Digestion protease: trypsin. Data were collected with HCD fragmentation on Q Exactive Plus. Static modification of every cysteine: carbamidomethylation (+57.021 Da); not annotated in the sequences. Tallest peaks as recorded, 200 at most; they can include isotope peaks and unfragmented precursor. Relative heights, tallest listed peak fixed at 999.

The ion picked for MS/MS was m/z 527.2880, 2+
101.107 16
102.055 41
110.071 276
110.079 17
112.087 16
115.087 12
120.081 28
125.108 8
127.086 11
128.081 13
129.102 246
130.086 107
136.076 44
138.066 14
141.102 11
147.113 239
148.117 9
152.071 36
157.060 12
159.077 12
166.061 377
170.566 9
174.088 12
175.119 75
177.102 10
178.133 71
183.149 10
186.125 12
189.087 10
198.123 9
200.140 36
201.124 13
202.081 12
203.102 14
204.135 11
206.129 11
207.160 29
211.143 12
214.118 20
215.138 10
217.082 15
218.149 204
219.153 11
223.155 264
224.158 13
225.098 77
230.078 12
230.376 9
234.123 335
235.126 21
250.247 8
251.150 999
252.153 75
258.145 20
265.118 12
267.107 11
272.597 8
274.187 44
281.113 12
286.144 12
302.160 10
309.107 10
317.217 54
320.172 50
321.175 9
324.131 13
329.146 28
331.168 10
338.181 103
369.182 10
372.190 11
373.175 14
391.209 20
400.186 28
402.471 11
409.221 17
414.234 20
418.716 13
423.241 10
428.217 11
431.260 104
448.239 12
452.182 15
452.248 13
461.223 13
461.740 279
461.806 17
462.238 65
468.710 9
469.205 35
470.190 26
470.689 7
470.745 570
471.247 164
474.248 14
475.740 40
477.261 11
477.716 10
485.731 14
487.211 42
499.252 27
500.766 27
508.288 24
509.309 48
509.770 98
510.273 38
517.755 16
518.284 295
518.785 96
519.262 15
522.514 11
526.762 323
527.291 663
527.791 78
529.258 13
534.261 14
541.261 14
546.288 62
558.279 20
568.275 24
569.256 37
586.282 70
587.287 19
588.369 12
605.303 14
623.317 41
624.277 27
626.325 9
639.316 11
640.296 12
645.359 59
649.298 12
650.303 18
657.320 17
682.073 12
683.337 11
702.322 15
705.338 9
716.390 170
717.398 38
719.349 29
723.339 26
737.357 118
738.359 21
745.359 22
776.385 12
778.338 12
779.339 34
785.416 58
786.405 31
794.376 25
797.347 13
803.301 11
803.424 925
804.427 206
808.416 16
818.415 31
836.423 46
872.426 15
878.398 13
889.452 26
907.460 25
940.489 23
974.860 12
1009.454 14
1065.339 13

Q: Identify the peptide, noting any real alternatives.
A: LHSAVDNVAK
How sure: 0.99
Other contenders: none in contention

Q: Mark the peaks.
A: b2 at 251.150 | y8 at 803.424 | precursor++ at 527.291 | y9++ at 470.745 | precursor-H2O++ at 518.284 | y9-H2O++ at 461.740 | Imm-H at 110.071 | a2 at 223.155 | y1-H2O at 129.102 | y1 at 147.113 | y8 iso1 at 804.427 | y2 at 218.149 | y7 at 716.390 | y9++ iso1 at 471.247 | b7 at 737.357 | y1-NH3 at 130.086 | y4 at 431.260 | b3 at 338.181 | precursor-H2O++ iso1 at 518.785 | precursor++ iso1 at 527.791 | internal HS at 225.098 | b2 iso1 at 252.153 | y9-H2O++ iso1 at 462.238 | y5 at 546.288 | y6 at 645.359 | y8-H2O at 785.416 | y3 at 317.217 | b3-H2O at 320.172 | b8 at 836.423 | b6 at 623.317 | y7 iso1 at 717.398 | y2-H2O at 200.140 | y8-NH3 at 786.405 | b8-H2O at 818.415 | b7-H2O at 719.349 | internal VDN at 329.146 | b9-H2O at 889.452 | b9 at 907.460 | b5 at 508.288 | y9 at 940.489 | b7 iso1 at 738.359 | y4-NH3 at 414.234 | b4-H2O at 391.209 | internal SAV at 258.145 | internal NV at 214.118 | b4 at 409.221 | Imm-K at 101.107 | b6-H2O at 605.303 | y2-NH3 at 201.124 | a2 iso1 at 224.158 | y5-NH3 at 529.258 | b8++ at 418.716 | internal SA at 159.077 | internal NV-CO at 186.125 | internal DN-CO at 202.081 | internal DN at 230.078 | y2 iso1 at 219.153 | b7++ at 369.182 | b3-H2O iso1 at 321.175 | y1 iso1 at 148.117

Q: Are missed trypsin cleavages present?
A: Missed cleavages: none.